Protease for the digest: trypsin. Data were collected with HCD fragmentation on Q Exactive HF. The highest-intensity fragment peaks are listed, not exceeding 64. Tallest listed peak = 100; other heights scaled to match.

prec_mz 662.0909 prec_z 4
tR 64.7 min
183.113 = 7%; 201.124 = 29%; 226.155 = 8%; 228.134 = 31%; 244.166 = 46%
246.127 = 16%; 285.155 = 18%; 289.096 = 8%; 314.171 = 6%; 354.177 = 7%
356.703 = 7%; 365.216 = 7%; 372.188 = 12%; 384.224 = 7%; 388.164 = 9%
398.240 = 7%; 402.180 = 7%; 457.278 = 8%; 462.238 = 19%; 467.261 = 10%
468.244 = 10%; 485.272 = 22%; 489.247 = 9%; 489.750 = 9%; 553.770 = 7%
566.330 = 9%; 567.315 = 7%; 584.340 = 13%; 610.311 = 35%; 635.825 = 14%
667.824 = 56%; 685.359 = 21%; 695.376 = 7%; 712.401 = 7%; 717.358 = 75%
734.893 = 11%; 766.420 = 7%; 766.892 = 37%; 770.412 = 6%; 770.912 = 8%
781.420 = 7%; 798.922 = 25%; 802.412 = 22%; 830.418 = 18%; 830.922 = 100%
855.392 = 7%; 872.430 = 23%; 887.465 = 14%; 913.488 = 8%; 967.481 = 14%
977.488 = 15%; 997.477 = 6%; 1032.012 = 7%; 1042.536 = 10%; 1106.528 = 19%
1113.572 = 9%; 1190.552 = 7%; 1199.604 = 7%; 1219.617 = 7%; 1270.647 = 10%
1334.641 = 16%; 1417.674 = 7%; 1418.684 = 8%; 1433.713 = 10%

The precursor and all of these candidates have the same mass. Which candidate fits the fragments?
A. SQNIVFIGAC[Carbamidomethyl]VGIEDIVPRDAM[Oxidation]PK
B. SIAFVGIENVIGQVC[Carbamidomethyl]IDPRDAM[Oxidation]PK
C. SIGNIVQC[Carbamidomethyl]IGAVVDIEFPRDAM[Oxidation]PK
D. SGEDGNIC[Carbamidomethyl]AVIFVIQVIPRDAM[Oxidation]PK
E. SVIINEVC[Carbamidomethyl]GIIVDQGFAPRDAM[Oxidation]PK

Choice C, SIGNIVQC[Carbamidomethyl]IGAVVDIEFPRDAM[Oxidation]PK. b and y ions matched: 3 for A, 5 for B, 26 for C, 3 for D and 3 for E.

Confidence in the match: 99%
What each peak is:
b2-H2O: 183.113
b2: 201.124
y2-H2O: 226.155
internal NI: 228.134
y2: 244.166
internal IGN: 285.155
internal QC[Carbamidomethyl]: 289.096
internal VVD: 314.171
b4-H2O: 354.177
b4: 372.188
internal GNIV: 384.224
internal VQC[Carbamidomethyl]: 388.164
y4-CH4SO: 398.240
internal QC[Carbamidomethyl]I: 402.180
a5: 457.278
y4: 462.238
b5-H2O: 467.261
b5-NH3: 468.244
b5: 485.272
y8^2: 489.247
y8^2 isotope: 489.750
y9^2: 553.770
b6-H2O: 566.330
b6-NH3: 567.315
b6: 584.340
y10^2: 610.311
y11-CH4SO^2: 635.825
y11^2: 667.824
y12-CH4SO^2: 685.359
b7-NH3: 695.376
b7: 712.401
y12^2: 717.358
y13-CH4SO^2: 734.893
y7-CH4SO: 766.420
y13^2: 766.892
y14-CH4SO^2: 770.412
y14-CH4SO^2 isotope: 770.912
y15-CH4SO^2: 798.922
y14^2: 802.412
y7: 830.418
y15^2: 830.922
b8: 872.430
y16^2: 887.465
y8-CH4SO: 913.488
y17^2: 967.481
y8: 977.488
b10: 1042.536
y9: 1106.528
b11: 1113.572
y10: 1219.617
y23-H2O^2: 1270.647
y11: 1334.641
y12: 1433.713